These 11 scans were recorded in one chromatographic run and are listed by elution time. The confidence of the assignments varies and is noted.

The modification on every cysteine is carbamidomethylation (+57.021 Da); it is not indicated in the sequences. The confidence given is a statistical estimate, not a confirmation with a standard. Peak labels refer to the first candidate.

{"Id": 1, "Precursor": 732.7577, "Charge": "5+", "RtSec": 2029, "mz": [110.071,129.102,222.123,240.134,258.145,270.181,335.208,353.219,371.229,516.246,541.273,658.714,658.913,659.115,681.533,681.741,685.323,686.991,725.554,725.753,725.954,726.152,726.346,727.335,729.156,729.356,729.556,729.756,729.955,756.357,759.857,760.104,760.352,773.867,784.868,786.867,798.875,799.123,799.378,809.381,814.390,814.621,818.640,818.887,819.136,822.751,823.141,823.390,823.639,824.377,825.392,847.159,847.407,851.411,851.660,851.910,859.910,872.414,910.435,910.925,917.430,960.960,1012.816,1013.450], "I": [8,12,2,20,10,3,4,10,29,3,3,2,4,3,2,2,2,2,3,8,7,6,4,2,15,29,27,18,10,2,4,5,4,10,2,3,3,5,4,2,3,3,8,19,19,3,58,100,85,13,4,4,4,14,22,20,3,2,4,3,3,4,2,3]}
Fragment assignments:
- y4, 541.273
- y6 +AD, 727.335
- y14^2, 773.867
- y14^3, 516.246
- y15^2 +A, 809.381
- y16^2 +T, 859.910
- y17^2 +T, 910.435
- y18^2 +T, 960.960
- y32^5, 658.714
- b2 +EK, 258.145
- b3 +L, 371.229
- y1-18, 129.102
- b2-18, 240.134
- b3-18, 353.219
- precursor-18^5, 729.156
- precursor-17^5, 729.356
- immonium H, 110.071
- y32^5 13C, 658.913
- y32^5 13C2, 659.115
- precursor-17^5 13C, 729.556
- precursor-17^5 13C2, 729.756
- precursor-17^5 13C3, 729.955
Candidates: {"EKLPGVGGGNNNKEHAHTTTAPTTATNHPADQHEK": "90%"}
Modifications: none

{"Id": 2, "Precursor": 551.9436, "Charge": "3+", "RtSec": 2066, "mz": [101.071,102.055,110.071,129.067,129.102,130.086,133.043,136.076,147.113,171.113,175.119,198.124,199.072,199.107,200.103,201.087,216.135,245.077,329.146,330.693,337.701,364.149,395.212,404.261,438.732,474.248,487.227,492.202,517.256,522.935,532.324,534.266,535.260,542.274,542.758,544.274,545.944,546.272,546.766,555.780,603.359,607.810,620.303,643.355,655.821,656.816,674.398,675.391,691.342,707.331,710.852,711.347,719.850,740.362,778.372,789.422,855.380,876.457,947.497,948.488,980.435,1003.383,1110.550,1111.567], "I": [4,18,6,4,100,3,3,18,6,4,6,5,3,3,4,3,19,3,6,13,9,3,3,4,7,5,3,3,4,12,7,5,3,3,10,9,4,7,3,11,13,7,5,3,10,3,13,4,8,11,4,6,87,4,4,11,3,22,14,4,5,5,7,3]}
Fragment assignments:
- y1 +K, 147.113
- y3 +RT, 404.261
- y4 +Q, 532.324
- y5 +A, 603.359
- y6 +A, 674.398
- y6^2, 337.701
- y7 +D, 789.422
- y7^2, 395.212
- y8 +S, 876.457
- y8^2, 438.732
- y9 +A, 947.497
- y9^2, 474.248
- y10 +Y, 1110.550
- y10^2, 555.780
- y11^2 +E, 620.303
- y12^2 +A, 655.821
- y13^2 +A, 691.342
- y14^2 +G, 719.850
- y15^3 +K, 522.935
- b2 +SK, 216.135
- b6, 544.274
- b7 +Y, 707.331
- b8 +A, 778.372
- b10 +SD, 980.435
- y1-18, 129.102
- y1-17, 130.086
- y14-18^2, 710.852
- y14-17^2, 711.347
- b2-18, 198.124
- b2-17, 199.107
- precursor-18^3, 545.944
- precursor-17^3, 546.272
- int. GA, 129.067
- int. AQ, 200.103
- int. AE, 201.087
- int. GAAE, 329.146
- int. AEY, 364.149
- immonium Q, 101.071
- immonium E, 102.055
- immonium Y, 136.076
Candidates: {"SKGAAEYASDAAQRTK": "99%"}
Modifications: none

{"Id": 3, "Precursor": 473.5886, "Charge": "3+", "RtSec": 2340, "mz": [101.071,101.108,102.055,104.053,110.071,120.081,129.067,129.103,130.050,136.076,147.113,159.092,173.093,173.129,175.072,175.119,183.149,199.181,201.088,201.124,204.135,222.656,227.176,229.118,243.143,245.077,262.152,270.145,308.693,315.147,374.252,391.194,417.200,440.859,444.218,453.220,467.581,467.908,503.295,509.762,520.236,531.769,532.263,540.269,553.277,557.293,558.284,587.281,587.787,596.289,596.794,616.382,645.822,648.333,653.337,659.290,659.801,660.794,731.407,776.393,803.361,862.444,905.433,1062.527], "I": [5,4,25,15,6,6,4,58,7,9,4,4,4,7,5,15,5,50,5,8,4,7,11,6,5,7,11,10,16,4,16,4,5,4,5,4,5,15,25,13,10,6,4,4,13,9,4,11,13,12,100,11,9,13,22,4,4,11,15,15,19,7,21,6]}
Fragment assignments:
- y1 +R, 175.119
- y3 +AK, 374.252
- y4 +E, 503.295
- y5 +L, 616.382
- y5^2, 308.693
- y6 +D, 731.407
- y7 +M, 862.444
- y9 +AE, 1062.527
- y9^2, 531.769
- y10^2 +E, 596.289
- y11^2 +V, 645.822
- b5, 557.293
- b7 +MD, 803.361
- y4-18^2, 243.143
- y10-18^2, 587.281
- b5-17, 540.269
- b5-18^2, 270.145
- a1, 101.108
- precursor-18^3, 467.581
- precursor-17^3, 467.908
- immonium E, 102.055
- immonium M, 104.053
- y10-18^2 13C, 587.787
Candidates: {"KVEAEMDLEAKR": "90%"}
Modifications: none
Probable co-eluting peptide: IISSIEQKEESR, 3+, precursor 473.59. Ions: b2 227.176, y2 262.152, y3 391.194, y4 520.236, y5 648.333, y6 776.393, y7 905.433

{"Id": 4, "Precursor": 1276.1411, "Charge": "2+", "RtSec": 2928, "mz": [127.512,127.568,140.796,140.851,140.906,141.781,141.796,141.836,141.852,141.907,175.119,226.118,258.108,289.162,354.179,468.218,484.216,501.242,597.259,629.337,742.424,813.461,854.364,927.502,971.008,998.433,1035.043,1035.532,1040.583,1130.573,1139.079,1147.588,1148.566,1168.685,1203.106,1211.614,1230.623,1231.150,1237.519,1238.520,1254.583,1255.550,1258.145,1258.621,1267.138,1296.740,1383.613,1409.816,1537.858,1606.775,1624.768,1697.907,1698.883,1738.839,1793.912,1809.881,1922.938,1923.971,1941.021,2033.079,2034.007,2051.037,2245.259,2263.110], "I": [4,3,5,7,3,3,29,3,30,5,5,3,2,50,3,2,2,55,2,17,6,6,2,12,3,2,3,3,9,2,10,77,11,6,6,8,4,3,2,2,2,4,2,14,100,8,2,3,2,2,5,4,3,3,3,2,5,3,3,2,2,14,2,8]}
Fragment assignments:
- y1 +R, 175.119
- y2 +N, 289.162
- y4 +PD, 501.242
- y5 +K, 629.337
- y6 +L, 742.424
- y7 +A, 813.461
- y8 +N, 927.502
- y9 +L, 1040.583
- y10 +K, 1168.685
- y11 +Q, 1296.740
- y12 +I, 1409.816
- y13 +Q, 1537.858
- y14 +C, 1697.907
- y16 +NE, 1941.021
- y16^2, 971.008
- y17^2 +Q, 1035.043
- y19^2 +PQ, 1147.588
- y20^2 +Q, 1211.614
- b2 +EQ, 258.108
- b7, 854.364
- b10 +CQI, 1255.550
- b11 +Q, 1383.613
- b13 +KL, 1624.768
- b14 +N, 1738.839
- b15 +A, 1809.881
- b16 +L, 1922.938
- b17 +K, 2051.037
- b19 +PD, 2263.110
- y4-17, 484.216
- y16-17, 1923.971
- y19-17^2, 1139.079
- y20-17^2, 1203.106
- b10-18, 1237.519
- b10-17, 1238.520
- b13-18, 1606.775
- b17-17, 2034.007
- precursor-18^2, 1267.138
- int. QP, 226.118
- int. QPQ, 354.179
- int. PQQN, 468.218
- int. PQQNE, 597.259
Candidates: {"EQPQQNECQIQKLNALKPDNR": "99%"}
Modifications: only the fixed ones

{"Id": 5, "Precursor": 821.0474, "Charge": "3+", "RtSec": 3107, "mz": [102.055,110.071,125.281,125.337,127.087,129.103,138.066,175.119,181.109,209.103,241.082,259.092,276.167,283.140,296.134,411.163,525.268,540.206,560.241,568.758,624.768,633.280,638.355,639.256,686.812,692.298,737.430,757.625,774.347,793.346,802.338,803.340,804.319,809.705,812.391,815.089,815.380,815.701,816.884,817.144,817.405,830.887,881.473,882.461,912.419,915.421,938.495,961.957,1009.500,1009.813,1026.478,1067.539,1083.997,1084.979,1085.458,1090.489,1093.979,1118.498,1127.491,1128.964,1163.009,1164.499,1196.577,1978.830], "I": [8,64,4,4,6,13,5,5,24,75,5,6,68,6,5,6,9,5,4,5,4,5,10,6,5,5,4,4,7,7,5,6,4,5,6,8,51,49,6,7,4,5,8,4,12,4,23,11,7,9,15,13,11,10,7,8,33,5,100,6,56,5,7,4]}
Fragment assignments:
- y9, 1090.489
- b2 +HA, 209.103
- b3 +S, 296.134
- b4 +D, 411.163
- b5 +E, 540.206
- b7 +VY, 802.338
- b8 +L, 915.421
- y1-18, 129.103
- y19-17^2, 1118.498
- a2, 181.109
- a7, 774.347
- immonium E, 102.055
- immonium H, 110.071
Candidates: {"HASDEVYLGQRDNPNWTDDTK": "90%"}
Modifications: none

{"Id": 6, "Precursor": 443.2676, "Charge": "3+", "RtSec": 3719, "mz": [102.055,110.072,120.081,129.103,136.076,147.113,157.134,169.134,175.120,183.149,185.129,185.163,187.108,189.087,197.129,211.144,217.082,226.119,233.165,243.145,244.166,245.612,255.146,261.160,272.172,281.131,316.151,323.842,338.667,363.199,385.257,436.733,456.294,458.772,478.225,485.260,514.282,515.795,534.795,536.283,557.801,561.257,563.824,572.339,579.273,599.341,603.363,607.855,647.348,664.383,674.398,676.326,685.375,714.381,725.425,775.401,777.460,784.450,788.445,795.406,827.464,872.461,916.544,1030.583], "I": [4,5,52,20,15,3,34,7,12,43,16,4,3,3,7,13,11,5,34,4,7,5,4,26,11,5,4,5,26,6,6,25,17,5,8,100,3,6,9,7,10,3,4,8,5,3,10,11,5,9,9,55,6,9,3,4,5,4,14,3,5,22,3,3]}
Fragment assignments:
- y1 +R, 175.120
- y2 +P, 272.172
- y3 +L, 385.257
- y4 +A, 456.294
- y5 +F, 603.363
- y6 +A, 674.398
- y7 +N, 788.445
- y8 +K, 916.544
- y8^2, 458.772
- y9 +N, 1030.583
- y9^2, 515.795
- y10^2 +L, 572.339
- y11^2 +A, 607.855
- b2 +LA, 185.129
- b7, 725.425
- y2-17, 255.146
- y10-17^2, 563.824
- y11-17^2, 599.341
- a2, 157.134
- immonium F, 120.081
Candidates: {"LALNKNAFALPR": "99%"}
Modifications: none
Probable co-eluting peptide: THHNAVSSYIKDVFR, 4+, precursor 444.23. Ions: y4 536.283, b5 561.257, y5 664.383, y6 777.460

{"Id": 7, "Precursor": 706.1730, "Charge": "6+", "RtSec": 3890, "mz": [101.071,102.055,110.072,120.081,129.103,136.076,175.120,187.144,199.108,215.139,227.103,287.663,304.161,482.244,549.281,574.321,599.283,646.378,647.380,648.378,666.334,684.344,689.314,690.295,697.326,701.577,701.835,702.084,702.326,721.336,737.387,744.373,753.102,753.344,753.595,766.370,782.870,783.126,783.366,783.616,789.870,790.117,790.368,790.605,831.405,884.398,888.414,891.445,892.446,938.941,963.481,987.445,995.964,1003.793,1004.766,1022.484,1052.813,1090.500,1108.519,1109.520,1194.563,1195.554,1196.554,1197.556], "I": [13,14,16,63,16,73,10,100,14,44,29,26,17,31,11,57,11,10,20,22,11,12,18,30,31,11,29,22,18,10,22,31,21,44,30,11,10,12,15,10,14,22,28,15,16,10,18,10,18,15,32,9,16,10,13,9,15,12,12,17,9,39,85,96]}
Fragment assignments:
- y5, 574.321
- y5^2, 287.663
- y6 +Y, 737.387
- y8 +PE, 963.481
- y8^2, 482.244
- b6, 744.373
- b9^2 +PQQ, 549.281
- b11^2 +FS, 666.334
- b27^3, 1003.793
- b28^3 +F, 1052.813
- b29^3 +L, 1090.500
- y1-18, 129.103
- immonium Q, 101.071
- immonium E, 102.055
- immonium H, 110.072
- immonium F, 120.081
- immonium Y, 136.076
Candidates: {"IHDQHLPQQFSTNATHTICPSAGSHDQFLPEYPTQTK": "60%"}

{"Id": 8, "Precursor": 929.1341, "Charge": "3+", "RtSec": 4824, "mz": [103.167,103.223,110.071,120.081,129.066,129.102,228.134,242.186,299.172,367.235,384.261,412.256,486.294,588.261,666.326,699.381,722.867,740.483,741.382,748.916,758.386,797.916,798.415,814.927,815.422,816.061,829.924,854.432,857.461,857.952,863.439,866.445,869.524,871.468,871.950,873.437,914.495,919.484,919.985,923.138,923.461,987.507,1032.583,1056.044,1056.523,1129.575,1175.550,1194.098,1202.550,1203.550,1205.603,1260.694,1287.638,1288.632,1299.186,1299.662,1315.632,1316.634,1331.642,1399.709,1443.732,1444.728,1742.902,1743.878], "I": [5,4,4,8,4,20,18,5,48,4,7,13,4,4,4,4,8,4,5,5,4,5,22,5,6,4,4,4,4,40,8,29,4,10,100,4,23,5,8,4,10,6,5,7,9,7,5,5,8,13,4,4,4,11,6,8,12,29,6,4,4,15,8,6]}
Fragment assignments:
- y7, 740.483
- y8 +E, 869.524
- y9 +Y, 1032.583
- y11 +DL, 1260.694
- y12^2 +H, 699.381
- y13^2 +V, 748.916
- y17^2, 987.507
- y18^2 +H, 1056.044
- y19^2 +F, 1129.575
- y20^2 +E, 1194.098
- y22^2 +PI, 1299.186
- y22^3, 866.445
- y14-17^2, 797.916
- precursor-18^3, 923.138
- precursor-17^3, 923.461
- immonium H, 110.071
- immonium F, 120.081
Candidates: {"STPIEFHSFQDVHDLYEGGIKLPR": "90%"}
Modifications: none

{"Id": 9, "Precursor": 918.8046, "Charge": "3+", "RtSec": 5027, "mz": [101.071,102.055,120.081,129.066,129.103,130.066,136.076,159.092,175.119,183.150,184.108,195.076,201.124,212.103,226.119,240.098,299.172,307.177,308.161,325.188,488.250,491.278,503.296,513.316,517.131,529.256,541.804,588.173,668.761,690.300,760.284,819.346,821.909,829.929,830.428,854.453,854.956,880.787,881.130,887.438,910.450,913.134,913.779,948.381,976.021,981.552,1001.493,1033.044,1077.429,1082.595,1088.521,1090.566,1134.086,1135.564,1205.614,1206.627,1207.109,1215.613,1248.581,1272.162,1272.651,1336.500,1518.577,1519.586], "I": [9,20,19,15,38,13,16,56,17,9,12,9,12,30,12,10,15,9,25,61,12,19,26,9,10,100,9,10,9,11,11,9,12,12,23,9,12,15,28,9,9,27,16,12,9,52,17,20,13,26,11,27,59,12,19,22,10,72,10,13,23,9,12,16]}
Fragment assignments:
- y1 +R, 175.119
- y4 +PQL, 513.316
- y8, 981.552
- y8^2, 491.278
- y9 +T, 1082.595
- y9^2, 541.804
- y16^2, 976.021
- y17^2 +N, 1033.044
- b2 +NP, 212.103
- b3 +I, 325.188
- b4 +Y, 488.250
- b10, 1135.564
- b2-17, 195.076
- b3-18, 307.177
- b3-17, 308.161
- a2, 184.108
- immonium Q, 101.071
- immonium E, 102.055
- immonium F, 120.081
- immonium Y, 136.076
Candidates: {"NPIYSNNFGKFFEITPEKNPQLR picked at isotope +1": "90%"}
Modifications: none

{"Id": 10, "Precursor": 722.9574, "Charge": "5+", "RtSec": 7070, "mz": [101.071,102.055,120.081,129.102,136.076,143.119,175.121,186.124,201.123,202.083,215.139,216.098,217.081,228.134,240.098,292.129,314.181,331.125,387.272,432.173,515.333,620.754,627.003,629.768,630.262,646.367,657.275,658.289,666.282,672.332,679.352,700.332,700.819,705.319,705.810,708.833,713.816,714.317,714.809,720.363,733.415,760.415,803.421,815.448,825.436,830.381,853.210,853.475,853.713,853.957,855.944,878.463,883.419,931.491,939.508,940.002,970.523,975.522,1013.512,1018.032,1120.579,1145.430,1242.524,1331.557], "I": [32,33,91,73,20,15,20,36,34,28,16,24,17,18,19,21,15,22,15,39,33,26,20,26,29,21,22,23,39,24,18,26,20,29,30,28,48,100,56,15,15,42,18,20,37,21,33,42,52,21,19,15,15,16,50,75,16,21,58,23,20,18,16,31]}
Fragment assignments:
- y1 +R, 175.121
- y3 +IV, 387.272
- y4 +Q, 515.333
- y5 +M, 646.367
- y6 +N, 760.415
- y16^2, 939.508
- y20^2, 1120.579
- b10, 1145.430
- b2-17, 240.098
- a1, 101.071
- immonium E, 102.055
- immonium F, 120.081
- y16^2 13C, 940.002
Candidates: {"QQEEENEGSNILSGFAPEFLKEAFGVNMQIVR": "90%"}
Modifications: none

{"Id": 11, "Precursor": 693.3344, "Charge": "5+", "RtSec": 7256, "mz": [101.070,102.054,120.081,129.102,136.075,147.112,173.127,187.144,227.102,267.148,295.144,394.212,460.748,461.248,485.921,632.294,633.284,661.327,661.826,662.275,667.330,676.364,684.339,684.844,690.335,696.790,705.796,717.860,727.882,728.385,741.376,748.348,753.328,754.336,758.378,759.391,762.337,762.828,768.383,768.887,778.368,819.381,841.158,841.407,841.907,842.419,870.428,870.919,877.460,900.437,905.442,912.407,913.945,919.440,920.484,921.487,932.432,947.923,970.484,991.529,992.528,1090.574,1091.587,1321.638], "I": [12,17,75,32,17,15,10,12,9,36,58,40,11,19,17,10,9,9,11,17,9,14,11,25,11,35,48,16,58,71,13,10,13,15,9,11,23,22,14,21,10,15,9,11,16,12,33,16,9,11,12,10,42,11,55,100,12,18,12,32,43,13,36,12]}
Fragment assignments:
- y1 +K, 147.112
- y8, 932.432
- y11 +EFL, 1321.638
- y11^2, 661.327
- y12^2 +L, 717.860
- y13^2 +T, 768.383
- y14^2 +F, 841.907
- y15^2 +G, 870.428
- y16^2 +S, 913.945
- y17^2 +L, 970.484
- b12^2, 662.275
- b13^2 +S, 705.796
- b14^2 +I, 762.337
- y1-18, 129.102
- y13-18^2, 759.391
- y16-17^2, 905.442
- b6-18, 690.335
- b7-18, 819.381
- b13-18^2, 696.790
- b14-18^2, 753.328
- immonium Q, 101.070
- immonium E, 102.054
- immonium F, 120.081
- y11^2 13C, 661.826
- y13^2 13C, 768.887
Candidates: {"GKHQQEEENEGGSILSGFTLEFLEHAFSVDK": "90%"}
Modifications: none

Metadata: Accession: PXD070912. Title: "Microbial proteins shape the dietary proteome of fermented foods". Bead-beating lysis in 5% SDS, S-Trap digestion with trypsin, 1 µg peptides on 75 cm PepMap C18 nanoLC, 140 min gradient, Orbitrap Exploris 480 DDA top-15. Recorded for this sample: material: tempeh; extract: SDS lysate, S-Trap tryptic peptides. The protein sample was treated with trypsin for digestion. Instrument: Orbitrap Exploris 480; fragmentation: HCD.